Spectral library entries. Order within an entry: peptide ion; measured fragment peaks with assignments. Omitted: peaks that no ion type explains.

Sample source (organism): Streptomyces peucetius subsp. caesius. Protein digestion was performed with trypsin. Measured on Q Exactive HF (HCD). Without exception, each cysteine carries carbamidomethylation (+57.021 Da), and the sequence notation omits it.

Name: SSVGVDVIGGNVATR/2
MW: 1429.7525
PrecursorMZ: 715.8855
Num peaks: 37
129.103 26 int. VG-CO
147.077 4 a2
157.061 5 b2-H2O
157.097 11 int. VG
169.098 5 int. SV-H2O
175.072 9 b2
175.119 35 y1
187.108 9 int. SV
215.102 5 int. VD
226.119 5 int. SVG-H2O
244.129 6 int. SVG
256.130 26 b3-H2O
256.166 5 int. VGV
272.124 19 int. GVD
274.140 5 b3
276.167 5 y2
313.151 19 b4-H2O
328.187 6 int. DVI
331.161 26 b4
343.199 8 int. SVGV
347.204 7 y3
371.194 21 int. VGVD
385.210 7 int. DVIG
402.236 7 a5
412.218 6 b5-H2O
430.229 6 b5
446.271 5 y4
527.246 8 b6-H2O
545.259 6 b6
617.338 22 y6
644.320 4 b7
674.358 100 y7
787.443 96 y8
886.510 35 y9
1001.538 86 y10
1100.614 9 y11
1157.628 32 y12
Certainty: secure, 99%

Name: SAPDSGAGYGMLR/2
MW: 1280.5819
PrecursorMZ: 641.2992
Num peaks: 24
112.087 7 imm. R-NH3
131.081 28 a2
136.076 13 imm. Y
141.103 10 int. AP-CO
159.077 31 b2
169.098 8 int. AP
175.119 45 y1
185.092 34 int. PD-CO
213.087 81 int. PD
271.176 10 y2-NH3
282.109 7 int. PDS-H2O
288.202 8 y2
300.120 26 int. PDS
476.266 21 y4
553.260 14 y11-H2O^2
562.263 46 y11^2
639.325 12 y5
696.351 64 y6
767.390 23 y7
824.406 43 y8
911.440 100 y9
1008.466 6 y10-H2O
1026.470 67 y10
1123.514 15 y11
Certainty: secure, 99%

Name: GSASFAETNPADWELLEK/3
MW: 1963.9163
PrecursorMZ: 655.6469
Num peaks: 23
147.113 37 y1
159.092 41 imm. W
198.087 52 b3-H2O
216.097 26 b3
258.144 35 y2-H2O
276.156 44 y2
284.126 65 int. PAD
285.121 24 b4-H2O
389.239 51 y3
398.167 23 int. NPAD
429.215 22 int. WEL
431.156 39 int. DWE
432.189 22 b5-H2O
502.324 52 y4
544.241 23 int. DWEL
550.779 25 y9^2
631.369 38 y5
712.331 24 int. PADWEL
817.446 75 y6
847.358 24 b9-H2O
932.473 100 y7
1003.505 46 y8
1100.560 89 y9
Certainty: secure, 99%

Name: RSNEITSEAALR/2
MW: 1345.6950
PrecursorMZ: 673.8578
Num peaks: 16
112.087 12 imm. R-NH3
157.109 10 y1-H2O
158.092 22 y1-NH3
175.119 100 y1
271.178 11 y2-NH3
341.163 7 b3-NH3
430.278 12 y4
487.233 5 b4
664.838 13 precursor-H2O^2
665.342 45 precursor-NH3^2
860.492 5 y8
917.436 7 b8
988.482 5 b9
1059.502 14 b10
1172.600 7 b11
1190.598 10 y11
Certainty: secure, 99%

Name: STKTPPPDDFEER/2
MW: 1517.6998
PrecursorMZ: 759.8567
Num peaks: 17
129.113 7 imm. R
158.093 11 y1-NH3
175.119 65 y1
299.172 10 b3-H2O
304.162 11 y2
317.182 9 b3
400.220 14 b4-H2O
418.230 35 b4
502.719 23 y8^2
551.246 20 y9^2
580.274 11 y4
656.817 6 y11-H2O^2
695.300 12 y5
907.387 15 y7
1004.438 19 y8
1101.487 100 y9
1202.528 10 y10
Certainty: secure, 99%